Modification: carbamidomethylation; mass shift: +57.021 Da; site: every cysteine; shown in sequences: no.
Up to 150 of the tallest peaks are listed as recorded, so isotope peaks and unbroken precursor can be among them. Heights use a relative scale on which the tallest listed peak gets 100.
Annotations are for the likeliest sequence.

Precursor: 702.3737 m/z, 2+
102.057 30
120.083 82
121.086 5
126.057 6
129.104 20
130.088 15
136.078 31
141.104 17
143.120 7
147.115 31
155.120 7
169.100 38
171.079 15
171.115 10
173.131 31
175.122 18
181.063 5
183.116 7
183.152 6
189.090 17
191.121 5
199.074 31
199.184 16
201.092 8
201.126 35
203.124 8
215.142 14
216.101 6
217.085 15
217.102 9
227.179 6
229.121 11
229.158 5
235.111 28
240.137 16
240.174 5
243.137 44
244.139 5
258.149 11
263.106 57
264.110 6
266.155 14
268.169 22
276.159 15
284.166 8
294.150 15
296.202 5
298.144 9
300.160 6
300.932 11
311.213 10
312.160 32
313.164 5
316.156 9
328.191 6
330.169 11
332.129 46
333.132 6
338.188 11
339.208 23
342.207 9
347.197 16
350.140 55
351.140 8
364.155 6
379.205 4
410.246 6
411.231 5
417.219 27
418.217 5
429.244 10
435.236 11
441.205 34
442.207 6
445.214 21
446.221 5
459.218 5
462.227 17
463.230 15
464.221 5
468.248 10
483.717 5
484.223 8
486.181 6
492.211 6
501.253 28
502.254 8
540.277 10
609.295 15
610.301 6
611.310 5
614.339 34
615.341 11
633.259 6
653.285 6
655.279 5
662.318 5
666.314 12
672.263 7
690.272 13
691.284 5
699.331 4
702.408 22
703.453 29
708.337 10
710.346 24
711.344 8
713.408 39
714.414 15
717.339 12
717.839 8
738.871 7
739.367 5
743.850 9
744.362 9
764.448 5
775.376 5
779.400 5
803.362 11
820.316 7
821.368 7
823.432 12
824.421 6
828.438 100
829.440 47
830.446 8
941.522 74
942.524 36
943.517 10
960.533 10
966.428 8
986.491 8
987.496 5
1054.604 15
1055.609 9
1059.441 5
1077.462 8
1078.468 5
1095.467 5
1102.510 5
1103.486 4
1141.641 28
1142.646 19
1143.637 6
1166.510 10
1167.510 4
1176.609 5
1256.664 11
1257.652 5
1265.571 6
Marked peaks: 175.12 [y(1)+], 338.19 [y(2)+], 501.25 [y(3)+], 614.34 [y(4)+], 713.41 [y(5)+], 828.44 [y(6)+], 941.52 [y(7)+], 1054.60 [y(8)+], 1141.64 [y(9)+], 1256.66 [y(10)+], 263.11 [b(2)+], 350.14 [b(3)+], 484.22 [y(3)-NH3+], 332.13 [b(3)-H2O+], 445.21 [b(4)-H2O+], 235.11 [a(2)+], 298.14 [DSL-H2O internal], 316.16 [DSL internal], 328.19 [IDV internal], 342.21 [LID internal], 429.24 [DSLI internal], 120.08 [immonium F], 136.08 [immonium Y], 121.09 [immonium F M+1], 264.11 [b(2)+ M+1], 333.13 [b(3)-H2O+ M+1], 351.14 [b(3)+ M+1], 446.22 [b(4)-H2O+ M+1], 502.25 [y(3)+ M+1], 615.34 [y(4)+ M+1], 714.41 [y(5)+ M+1], 829.44 [y(6)+ M+1], 830.45 [y(6)+ M+2], 942.52 [y(7)+ M+1], 1055.61 [y(8)+ M+1], 1142.65 [y(9)+ M+1]
Candidate sequences: {"FDSLIDVIYYR": "99%"}
Modifications: none | Error: +13.9 ppm | Matched intensity: 41% | Cleavages seen: 10 of 10 | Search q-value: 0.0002 | Neutral mass: 1402.733 Da | Order not fixed by the main ion series: none

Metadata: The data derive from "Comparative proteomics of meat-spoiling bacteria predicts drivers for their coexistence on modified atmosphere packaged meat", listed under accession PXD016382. Sample details: material: bacterial cells; medium: meat simulation medium; time: exponential growth phase. Proteins were cut into peptides with trypsin. Acquired on Q Exactive HF-X with HCD.